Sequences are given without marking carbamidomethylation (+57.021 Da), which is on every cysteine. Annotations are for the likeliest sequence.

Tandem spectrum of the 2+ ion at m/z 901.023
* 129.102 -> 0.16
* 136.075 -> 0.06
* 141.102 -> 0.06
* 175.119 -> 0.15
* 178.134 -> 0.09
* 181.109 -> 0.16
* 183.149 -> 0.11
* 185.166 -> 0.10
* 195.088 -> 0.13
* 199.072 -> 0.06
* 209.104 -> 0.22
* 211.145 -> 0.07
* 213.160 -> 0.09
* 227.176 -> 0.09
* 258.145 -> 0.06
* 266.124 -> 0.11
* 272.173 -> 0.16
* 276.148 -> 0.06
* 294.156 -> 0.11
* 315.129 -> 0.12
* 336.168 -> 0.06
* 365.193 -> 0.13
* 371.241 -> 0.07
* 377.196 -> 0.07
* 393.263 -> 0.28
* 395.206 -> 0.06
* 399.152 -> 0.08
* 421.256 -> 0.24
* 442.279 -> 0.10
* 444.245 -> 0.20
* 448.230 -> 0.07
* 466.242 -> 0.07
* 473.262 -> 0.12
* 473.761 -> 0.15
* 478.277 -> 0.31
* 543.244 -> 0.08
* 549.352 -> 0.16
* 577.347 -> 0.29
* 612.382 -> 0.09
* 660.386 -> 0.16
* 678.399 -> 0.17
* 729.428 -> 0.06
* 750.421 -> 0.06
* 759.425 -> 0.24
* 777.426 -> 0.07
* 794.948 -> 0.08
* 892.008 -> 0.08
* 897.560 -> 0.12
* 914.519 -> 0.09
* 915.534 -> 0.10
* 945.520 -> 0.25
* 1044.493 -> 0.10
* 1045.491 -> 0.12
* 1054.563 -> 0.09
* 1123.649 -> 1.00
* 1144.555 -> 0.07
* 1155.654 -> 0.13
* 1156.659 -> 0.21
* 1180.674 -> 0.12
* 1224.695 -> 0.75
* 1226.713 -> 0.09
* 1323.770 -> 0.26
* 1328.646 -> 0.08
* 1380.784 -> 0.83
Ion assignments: y_1 = 175.119, y_2 = 272.173, y_3 = 371.241, y_4 = 442.279, y_6 = 612.382, y_9 = 897.560, y_11 = 1123.649, y_12 = 1224.695, y_13 = 1323.770, y_14 = 1380.784, y_15++ = 759.425, y_16++ = 794.948, b_2 = 213.160, b_4 = 421.256, b_5 = 478.277, b_6 = 577.347, b_7 = 678.399, y_15-H2O++ = 750.421, b_7-H2O = 660.386, a_2 = 185.166, a_4 = 393.263, a_6 = 549.352, precursor-H2O++ = 892.008, internal-AH-CO = 181.109, internal-HG = 195.088, internal-AH = 209.104, internal-GVT = 258.145, internal-AHG = 266.124, internal-HGV = 294.156, internal-VAHG = 365.193, internal-HGVT = 395.206
Candidates, best first:
#1 LVAHGVTPESVVAVAVPR	99%
Modified residues: none; Molecular formula: C81H137N23O23; Matched intensity: 67%; Order taken from the database: L1-V2, P8-E9, S10-V12, A13-V14

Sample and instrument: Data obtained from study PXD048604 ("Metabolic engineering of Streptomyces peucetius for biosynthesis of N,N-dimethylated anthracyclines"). The biological source of the sample is Streptomyces peucetius subsp. caesius. The proteins underwent trypsin digestion. Note that the data were acquired on Q Exactive HF with HCD fragmentation.